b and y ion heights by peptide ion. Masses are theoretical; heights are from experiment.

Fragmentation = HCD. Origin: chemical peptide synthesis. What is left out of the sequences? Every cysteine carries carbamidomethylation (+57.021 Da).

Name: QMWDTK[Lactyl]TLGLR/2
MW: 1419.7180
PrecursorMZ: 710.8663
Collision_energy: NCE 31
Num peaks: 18
175.119 999 y1
260.106 279 b2
288.203 243 y2
345.224 200 y3
430.764 38 y7²⁺
446.186 132 b3
458.309 139 y4
488.277 29 y8²⁺
559.356 239 y5
561.213 65 b4
567.268 108 b9²⁺
581.317 27 y9²⁺
662.260 35 b5
759.472 242 y6
860.520 288 y7
975.547 582 y8
1161.626 394 y9
1292.667 41 y10

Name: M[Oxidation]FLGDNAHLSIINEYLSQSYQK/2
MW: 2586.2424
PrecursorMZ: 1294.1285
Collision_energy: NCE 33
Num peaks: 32
147.113 133 y1
275.171 377 y2
295.111 403 b2
408.195 471 b3
438.235 517 y3
525.267 830 y4
580.244 66 b5
653.325 265 y5
721.858 93 b13²⁺
740.357 999 y6
765.324 195 b7
786.380 189 b14²⁺
853.441 372 y7
902.383 395 b8
911.970 63 y15²⁺
1004.510 96 y17²⁺
1015.467 246 b9
1016.505 380 y8
1090.535 129 y19²⁺
1102.499 139 b10
1145.547 226 y9
1215.583 175 b11
1259.590 470 y10
1328.667 225 b12
1372.674 408 y11
1442.710 60 b13
1485.758 151 y12
1571.752 118 b14
1572.790 585 y13
1685.875 255 y14
1734.816 74 b15
1822.933 174 y15

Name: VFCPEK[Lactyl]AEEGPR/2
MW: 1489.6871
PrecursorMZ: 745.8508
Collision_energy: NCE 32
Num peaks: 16
175.119 205 y1
247.144 284 b2
272.172 39 y2
329.193 243 y3
407.175 16 b3
429.719 29 y7²⁺
458.236 193 y4
494.241 36 y8²⁺
542.767 227 y9²⁺
587.278 140 y5
658.315 247 y6
658.795 15 b11²⁺
858.432 194 y7
987.474 111 y8
1084.527 999 y9
1316.583 10 b11

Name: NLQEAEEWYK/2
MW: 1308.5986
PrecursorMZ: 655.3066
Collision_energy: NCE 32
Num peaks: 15
147.113 702 y1
228.134 999 b2
310.176 482 y2
356.193 422 b3
413.193 6 y6²⁺
485.235 82 b4
496.255 403 y3
556.273 137 b5
598.285 24 y9²⁺
625.298 299 y4
754.341 190 y5
825.378 814 y6
954.420 626 y7
1082.479 755 y8
1195.563 29 y9

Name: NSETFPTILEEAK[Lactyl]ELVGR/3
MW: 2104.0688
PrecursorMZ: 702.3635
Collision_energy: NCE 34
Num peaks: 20
175.119 372 y1
202.082 323 b2
232.140 999 y2
331.125 141 b3
331.209 575 y3
387.229 71 y6²⁺
432.173 123 b4
444.293 503 y4
573.336 727 y5
579.241 154 b5
773.452 709 y6
777.341 78 b7
844.489 713 y7
890.425 148 b8
973.531 701 y8
1102.574 843 y9
1215.658 466 y10
1328.742 75 y11
1429.790 101 y12
1526.842 74 y13

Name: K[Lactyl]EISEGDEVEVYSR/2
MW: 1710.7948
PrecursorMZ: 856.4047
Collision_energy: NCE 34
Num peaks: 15
175.119 214 y1
262.151 76 y2
330.166 891 b2
425.214 220 y3
443.250 363 b3
524.283 134 y4
653.325 152 y5
752.394 75 y6
881.436 187 y7
996.463 76 y8
1053.485 557 y9
1182.527 273 y10
1269.559 999 y11
1382.643 609 y12
1511.686 79 y13

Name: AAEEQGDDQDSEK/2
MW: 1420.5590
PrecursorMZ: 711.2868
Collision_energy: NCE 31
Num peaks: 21
143.081 966 b2
147.113 229 y1
272.124 364 b3
276.155 39 y2
363.187 306 y3
401.167 125 b4
418.667 12 y7²⁺
478.214 114 y4
575.728 30 y10²⁺
586.247 34 b6
606.273 215 y5
675.768 9 y12²⁺
721.300 295 y6
816.301 9 b8
836.327 196 y7
893.348 999 y8
1021.407 229 y9
1146.418 19 b11
1150.449 179 y10
1279.492 88 y11
1350.529 58 y12

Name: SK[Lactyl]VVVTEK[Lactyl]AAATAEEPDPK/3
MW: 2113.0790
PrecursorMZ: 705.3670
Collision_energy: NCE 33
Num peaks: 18
147.113 634 y1
244.166 999 y2
288.155 514 b2
359.193 72 y3
387.224 390 b3
456.245 507 y4
486.292 447 b4
508.287 157 b8²⁺
543.806 100 b9²⁺
585.288 238 y5
585.361 320 b5
714.330 272 y6
785.368 237 y7
815.451 140 b7
886.415 399 y8
957.452 419 y9
1028.490 399 y10
1099.527 219 y11

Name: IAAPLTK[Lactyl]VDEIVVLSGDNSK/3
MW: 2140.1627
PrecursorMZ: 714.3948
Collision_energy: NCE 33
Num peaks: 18
147.113 338 y1
185.128 330 b2
234.145 118 y2
256.166 87 b3
348.188 257 y3
463.215 141 y4
520.236 496 y5
555.806 103 b10²⁺
567.350 126 b6
607.268 999 y6
720.352 806 y7
767.466 214 b7
819.421 733 y8
866.535 109 b8
918.489 356 y9
981.562 120 b9
1110.604 698 b10
1223.688 145 b11

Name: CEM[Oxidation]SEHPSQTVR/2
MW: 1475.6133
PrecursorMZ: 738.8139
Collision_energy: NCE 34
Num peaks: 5
175.119 115 y1
687.378 999 y6
824.437 254 y7
953.480 149 y8
1040.512 108 y9